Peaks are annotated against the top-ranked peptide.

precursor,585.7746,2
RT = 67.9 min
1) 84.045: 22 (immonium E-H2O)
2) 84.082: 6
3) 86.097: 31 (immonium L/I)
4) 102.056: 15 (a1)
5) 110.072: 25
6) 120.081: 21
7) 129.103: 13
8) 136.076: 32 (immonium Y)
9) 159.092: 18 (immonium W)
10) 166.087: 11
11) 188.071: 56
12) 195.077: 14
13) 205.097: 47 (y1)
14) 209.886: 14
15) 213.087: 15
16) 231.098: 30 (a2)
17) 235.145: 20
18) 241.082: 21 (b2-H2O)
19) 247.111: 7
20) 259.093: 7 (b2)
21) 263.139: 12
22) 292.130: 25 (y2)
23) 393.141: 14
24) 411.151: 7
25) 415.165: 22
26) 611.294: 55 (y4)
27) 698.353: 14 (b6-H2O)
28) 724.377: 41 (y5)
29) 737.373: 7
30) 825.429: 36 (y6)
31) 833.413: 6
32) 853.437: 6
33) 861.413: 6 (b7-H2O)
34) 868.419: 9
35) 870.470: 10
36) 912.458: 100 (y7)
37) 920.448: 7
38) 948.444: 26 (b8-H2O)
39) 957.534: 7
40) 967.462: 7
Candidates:
#1 EESTIRYSW: confident
PTMs: none; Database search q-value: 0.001; Protein match: Synemin (SYNM, O15061); Protein positions: 857-865; Organism: Homo sapiens; Measured neutral mass: 1169.535 Da

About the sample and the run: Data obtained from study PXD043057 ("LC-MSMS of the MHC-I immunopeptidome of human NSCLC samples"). Organism: Homo sapiens. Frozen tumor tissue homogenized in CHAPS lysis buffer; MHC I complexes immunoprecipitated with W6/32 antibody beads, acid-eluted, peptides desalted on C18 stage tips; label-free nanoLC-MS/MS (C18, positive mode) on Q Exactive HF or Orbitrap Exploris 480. Experimental condition: material: lung tumor tissue; clinical group: non-small cell lung carcinoma; extract: MHC class I immunoprecipitation (W6/32), eluted peptides. Prep note: protease digestion skipped.